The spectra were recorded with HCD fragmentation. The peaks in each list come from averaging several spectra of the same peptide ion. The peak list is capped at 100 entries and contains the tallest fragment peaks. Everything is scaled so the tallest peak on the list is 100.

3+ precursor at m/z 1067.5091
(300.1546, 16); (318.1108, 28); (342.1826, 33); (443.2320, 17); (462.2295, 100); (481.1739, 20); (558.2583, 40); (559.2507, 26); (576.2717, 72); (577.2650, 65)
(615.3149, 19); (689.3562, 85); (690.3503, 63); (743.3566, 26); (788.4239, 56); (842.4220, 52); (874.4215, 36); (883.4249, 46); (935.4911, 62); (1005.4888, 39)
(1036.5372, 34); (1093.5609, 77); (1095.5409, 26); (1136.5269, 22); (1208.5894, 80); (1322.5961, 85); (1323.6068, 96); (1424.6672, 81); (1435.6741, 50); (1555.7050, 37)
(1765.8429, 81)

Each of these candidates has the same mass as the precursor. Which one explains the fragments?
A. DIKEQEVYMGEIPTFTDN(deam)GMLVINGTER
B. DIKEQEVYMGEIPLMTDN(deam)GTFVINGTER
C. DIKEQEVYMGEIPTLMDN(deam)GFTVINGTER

B, i.e. DIKEQEVYMGEIPLMTDN(deam)GTFVINGTER. Matching the b and y ions to the spectrum gives 12 for A, 19 for B and 16 for C.

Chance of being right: 99%
Ion assignments:
int. GEI: 300.1546
int. MGE: 318.1108
int. PLM: 342.1826
int. PLMT: 443.2320
y4: 462.2295
int. YMGE: 481.1739
y5-H2O: 558.2583
y5-NH3: 559.2507
y5: 576.2717
y6: 689.3562
y6 iso1: 690.3503
b6: 743.3566
y7: 788.4239
b7: 842.4220
y16-H2O++: 874.4215
y16++: 883.4249
y8: 935.4911
b8: 1005.4888
y9: 1036.5372
y10: 1093.5609
b9: 1136.5269
y11: 1208.5894
b11: 1322.5961
y12: 1323.6068
y13: 1424.6672
b12: 1435.6741
y14: 1555.7050
y16: 1765.8429